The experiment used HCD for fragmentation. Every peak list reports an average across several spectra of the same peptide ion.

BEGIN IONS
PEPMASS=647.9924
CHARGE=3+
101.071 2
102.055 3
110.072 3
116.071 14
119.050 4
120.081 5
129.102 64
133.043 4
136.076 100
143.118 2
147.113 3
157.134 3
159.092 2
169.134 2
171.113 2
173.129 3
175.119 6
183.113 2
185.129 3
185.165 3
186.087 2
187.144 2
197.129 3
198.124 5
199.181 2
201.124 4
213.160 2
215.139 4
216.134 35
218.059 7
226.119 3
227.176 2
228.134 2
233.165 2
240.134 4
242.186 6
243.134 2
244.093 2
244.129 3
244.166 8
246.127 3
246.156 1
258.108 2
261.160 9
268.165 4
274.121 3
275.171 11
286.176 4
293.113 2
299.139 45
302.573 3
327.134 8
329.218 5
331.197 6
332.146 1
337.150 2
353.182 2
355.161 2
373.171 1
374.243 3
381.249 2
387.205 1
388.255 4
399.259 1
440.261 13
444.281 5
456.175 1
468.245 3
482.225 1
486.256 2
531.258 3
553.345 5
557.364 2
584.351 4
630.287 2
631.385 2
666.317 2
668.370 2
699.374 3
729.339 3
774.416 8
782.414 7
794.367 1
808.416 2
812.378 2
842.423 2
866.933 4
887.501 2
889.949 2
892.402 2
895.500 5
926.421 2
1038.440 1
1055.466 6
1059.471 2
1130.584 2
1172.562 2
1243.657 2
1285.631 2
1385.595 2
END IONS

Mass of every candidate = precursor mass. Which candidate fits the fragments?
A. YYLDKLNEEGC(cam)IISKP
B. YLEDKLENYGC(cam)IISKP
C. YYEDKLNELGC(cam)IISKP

Answer: C

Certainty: secure
Fragment ions:
116.07 → y1
244.17 → y2
331.20 → y3
444.28 → y4
557.36 → y5
774.42 → y7
887.50 → y8
1130.58 → y10
1243.66 → y11
808.42 → y14++
889.95 → y15++
327.13 → b2
456.18 → b3
812.38 → b6
926.42 → b7
1055.47 → b8
1385.60 → b11
794.37 → b6-H2O
1038.44 → b8-NH3
299.14 → a2
329.22 → int ISK
355.16 → int EDK-H2O
373.17 → int EDK
387.21 → int C(cam)II
486.26 → int EDKL
102.06 → imm E
133.04 → imm C(cam)
136.08 → imm Y